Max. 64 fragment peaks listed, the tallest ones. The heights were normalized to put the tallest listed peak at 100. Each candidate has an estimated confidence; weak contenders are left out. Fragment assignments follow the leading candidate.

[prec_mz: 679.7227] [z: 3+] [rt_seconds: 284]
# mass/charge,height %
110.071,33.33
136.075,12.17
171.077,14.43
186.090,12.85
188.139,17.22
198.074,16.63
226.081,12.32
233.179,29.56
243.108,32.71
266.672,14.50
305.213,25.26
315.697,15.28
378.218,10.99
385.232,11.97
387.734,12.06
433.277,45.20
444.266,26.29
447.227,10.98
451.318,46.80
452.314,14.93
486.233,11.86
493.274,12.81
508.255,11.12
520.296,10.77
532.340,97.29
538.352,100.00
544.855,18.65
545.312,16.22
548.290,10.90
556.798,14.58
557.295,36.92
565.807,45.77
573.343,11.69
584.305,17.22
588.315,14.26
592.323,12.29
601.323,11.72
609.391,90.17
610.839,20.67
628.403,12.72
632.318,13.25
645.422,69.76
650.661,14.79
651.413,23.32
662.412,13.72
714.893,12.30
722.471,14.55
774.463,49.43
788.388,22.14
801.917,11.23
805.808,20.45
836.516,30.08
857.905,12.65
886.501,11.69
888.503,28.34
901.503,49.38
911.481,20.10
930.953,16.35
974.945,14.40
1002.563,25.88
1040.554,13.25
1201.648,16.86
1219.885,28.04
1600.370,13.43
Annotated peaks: 243.108: int(NQ), 305.213: cleaved tag, 433.277: b1, 451.318: y1, 532.340: b2, 538.352: y2, 609.391: y3, 628.403: b3-NH3, 645.422: b3, 722.471: y4, 774.463: b4, 836.516: y5, 888.503: b5, 1002.563: b6, 1201.648: b8
Possible peptides:
- [TMTpro]-QVLENNQANLASK[TMTpro] (0.99)
Modifications: a TMTpro tag on the N-terminus and a TMTpro tag on K13 | Chemical formula: C75[13C]14H151N21[15N]4O28 | Bonds covered: 11 of 12 | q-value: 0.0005 | From protein: Zinc finger E-box-binding homeobox 1 (ZEB1, P37275) | Residues: 427-439 | Taxon: Homo sapiens | Observed mass: 2036.146 Da | Order not fixed by the main ion series: Q7-A8

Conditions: The sample originates from Homo sapiens. Sample conditions: run type: fraction series; material: spinal cord tissue; extract: high-pH reversed-phase peptide fraction; fraction: 86. Protease: trypsin. Instrument = Orbitrap Astral; fragmentation = HCD.